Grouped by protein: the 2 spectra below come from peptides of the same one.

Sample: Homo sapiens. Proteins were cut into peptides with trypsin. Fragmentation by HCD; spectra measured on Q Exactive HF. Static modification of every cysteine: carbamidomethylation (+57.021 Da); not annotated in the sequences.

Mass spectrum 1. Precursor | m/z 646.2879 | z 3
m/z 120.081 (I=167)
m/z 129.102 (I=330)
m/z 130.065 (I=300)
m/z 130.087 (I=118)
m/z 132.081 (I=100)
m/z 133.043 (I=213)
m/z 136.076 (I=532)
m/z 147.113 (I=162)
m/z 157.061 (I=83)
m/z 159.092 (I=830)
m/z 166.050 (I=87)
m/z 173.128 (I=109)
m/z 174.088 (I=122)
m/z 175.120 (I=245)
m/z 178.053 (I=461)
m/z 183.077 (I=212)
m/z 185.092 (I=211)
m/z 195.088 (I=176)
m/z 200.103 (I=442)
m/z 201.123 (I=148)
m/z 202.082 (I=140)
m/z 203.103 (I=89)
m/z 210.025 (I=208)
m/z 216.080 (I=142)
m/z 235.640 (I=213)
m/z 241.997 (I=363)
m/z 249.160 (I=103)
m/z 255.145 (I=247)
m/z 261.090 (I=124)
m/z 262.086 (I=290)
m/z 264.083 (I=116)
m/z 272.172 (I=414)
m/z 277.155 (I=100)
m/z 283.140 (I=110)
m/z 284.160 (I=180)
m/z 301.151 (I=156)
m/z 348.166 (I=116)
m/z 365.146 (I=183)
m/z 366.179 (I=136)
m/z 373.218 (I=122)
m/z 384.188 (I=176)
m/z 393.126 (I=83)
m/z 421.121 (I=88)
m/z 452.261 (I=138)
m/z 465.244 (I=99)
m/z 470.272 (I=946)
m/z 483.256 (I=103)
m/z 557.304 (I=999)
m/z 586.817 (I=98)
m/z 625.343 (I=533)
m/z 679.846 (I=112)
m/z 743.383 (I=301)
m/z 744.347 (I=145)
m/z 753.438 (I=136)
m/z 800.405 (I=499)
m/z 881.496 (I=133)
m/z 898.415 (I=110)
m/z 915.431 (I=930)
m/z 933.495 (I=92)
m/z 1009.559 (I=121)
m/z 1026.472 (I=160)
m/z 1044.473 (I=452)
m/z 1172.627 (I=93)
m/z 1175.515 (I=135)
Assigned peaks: 175.120 is y1, 272.172 is y2, 373.218 is y3, 470.272 is y4, 235.640 is y4 2+, 557.304 is y5, 743.383 is y6, 800.405 is y7, 915.431 is y8, 1044.473 is y9, 1175.515 is y10, 200.103 is b2, 301.151 is b3, 255.145 is y2-NH3, 452.261 is y4-H2O, 1026.472 is y9-H2O, 183.077 is b2-NH3, 283.140 is b3-H2O, 384.188 is b4-H2O, 483.256 is b5-H2O, 173.128 is TV-CO internal, 185.092 is SP internal, 201.123 is TV internal, 203.103 is TT internal, 261.090 is ME internal, 262.086 is TC internal, 393.126 is TCM internal, 421.121 is CME internal, 133.043 is Imm-C(cam), 159.092 is Imm-W
Interpretation: AQTTVTCMEN[+0.9840]GWSPTPR - almost certain

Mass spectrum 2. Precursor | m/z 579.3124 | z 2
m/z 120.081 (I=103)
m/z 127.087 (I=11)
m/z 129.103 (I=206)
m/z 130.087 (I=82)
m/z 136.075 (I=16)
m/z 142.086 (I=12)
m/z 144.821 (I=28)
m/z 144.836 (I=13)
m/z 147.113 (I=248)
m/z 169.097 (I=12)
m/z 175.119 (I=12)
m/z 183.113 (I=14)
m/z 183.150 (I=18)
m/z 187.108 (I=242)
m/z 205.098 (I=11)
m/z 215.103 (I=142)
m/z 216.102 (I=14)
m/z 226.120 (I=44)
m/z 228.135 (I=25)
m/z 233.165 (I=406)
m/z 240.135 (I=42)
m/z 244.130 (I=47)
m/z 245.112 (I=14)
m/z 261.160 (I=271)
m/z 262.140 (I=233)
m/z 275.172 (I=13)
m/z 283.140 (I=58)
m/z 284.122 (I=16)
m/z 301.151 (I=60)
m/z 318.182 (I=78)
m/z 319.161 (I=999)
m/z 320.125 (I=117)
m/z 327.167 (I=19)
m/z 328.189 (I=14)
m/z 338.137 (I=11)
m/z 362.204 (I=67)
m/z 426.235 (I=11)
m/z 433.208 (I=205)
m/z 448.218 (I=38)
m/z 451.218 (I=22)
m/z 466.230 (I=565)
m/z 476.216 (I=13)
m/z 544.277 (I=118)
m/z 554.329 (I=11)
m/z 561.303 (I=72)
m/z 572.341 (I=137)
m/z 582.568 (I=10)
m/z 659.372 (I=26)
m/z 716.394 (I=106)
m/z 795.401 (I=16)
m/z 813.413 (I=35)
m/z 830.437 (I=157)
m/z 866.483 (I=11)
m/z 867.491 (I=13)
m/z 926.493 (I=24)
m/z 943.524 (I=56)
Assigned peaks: 147.113 is y1, 275.172 is y2, 362.204 is y3, 572.341 is y5, 659.372 is y6, 716.394 is y7, 830.437 is y8, 943.524 is y9, 215.103 is b2, 328.189 is b3, 129.103 is y1-H2O, 130.087 is y1-NH3, 554.329 is y5-H2O, 813.413 is y8-NH3, 926.493 is y9-NH3, 187.108 is a2, 426.235 is PISQ internal
Interpretation: DVINGSPISQK - almost certain

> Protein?
Complement factor H (CFH, P08603).

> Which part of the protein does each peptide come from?
DVINGSPISQK (214-224), AQTTVTCMENGWSPTPR (425-441).

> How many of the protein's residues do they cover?
Out of 1231 residues, 28; that is 2%.